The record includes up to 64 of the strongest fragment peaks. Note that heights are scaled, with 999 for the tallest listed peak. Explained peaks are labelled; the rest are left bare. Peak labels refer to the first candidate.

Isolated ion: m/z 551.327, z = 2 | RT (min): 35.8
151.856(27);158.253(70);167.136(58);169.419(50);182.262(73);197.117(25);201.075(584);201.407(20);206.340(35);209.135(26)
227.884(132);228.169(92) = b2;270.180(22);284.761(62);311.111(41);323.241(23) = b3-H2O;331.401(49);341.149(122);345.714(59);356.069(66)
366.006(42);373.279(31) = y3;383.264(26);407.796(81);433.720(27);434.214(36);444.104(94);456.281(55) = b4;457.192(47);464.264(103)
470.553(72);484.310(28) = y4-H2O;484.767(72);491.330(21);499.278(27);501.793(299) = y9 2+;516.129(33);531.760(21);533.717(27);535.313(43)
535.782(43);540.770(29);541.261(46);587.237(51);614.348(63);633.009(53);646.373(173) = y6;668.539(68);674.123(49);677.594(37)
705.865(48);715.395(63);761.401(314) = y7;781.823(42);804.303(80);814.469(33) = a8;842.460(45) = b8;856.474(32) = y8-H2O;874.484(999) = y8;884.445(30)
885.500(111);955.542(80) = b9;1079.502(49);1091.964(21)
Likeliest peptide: VKLDGSQ(deam)LIK, probability 0.95
PTMs: deamidation on Q7
Formula: C49H88N12O16
Calculated mass: 1100.6441 Da
Explained intensity: 41%
Cleavages seen: 7 of 9
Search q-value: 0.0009
Neutral mass: 1100.639 Da

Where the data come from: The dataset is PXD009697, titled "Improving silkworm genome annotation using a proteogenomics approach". Origin (species): Bombyx mori. Proteolysis: trypsin. Instrument of acquisition: LTQ Orbitrap.